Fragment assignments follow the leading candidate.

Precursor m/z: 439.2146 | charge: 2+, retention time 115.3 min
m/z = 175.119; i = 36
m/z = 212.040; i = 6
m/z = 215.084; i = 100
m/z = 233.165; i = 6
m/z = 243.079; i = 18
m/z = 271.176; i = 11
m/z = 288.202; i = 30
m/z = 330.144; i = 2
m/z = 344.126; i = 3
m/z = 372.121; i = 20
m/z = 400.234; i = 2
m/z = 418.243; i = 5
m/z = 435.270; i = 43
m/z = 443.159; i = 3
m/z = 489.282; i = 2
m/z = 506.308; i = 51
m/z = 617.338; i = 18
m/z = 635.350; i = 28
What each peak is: {"175.119": "y1", "288.202": "y2", "435.270": "y3", "506.308": "y4", "635.350": "y5", "243.079": "b2", "372.121": "b3", "443.159": "b4", "271.176": "y2-NH3", "418.243": "y3-NH3", "489.282": "y4-NH3", "617.338": "y5-H2O", "215.084": "a2", "344.126": "a3"}
Proposed sequence: C[+39.9949]VEAFLR
Reliability: medium, 75%
Not ruled out: none in contention
Observed mass: 876.415 Da

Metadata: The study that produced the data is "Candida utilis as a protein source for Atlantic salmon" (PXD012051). Sample source (organism): Salmo salar. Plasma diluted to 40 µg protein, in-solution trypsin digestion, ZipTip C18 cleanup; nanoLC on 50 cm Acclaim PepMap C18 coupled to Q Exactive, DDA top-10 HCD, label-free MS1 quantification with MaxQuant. Sample conditions: material: blood plasma. Proteolysis was carried out with trypsin. The peptides were measured on Q Exactive.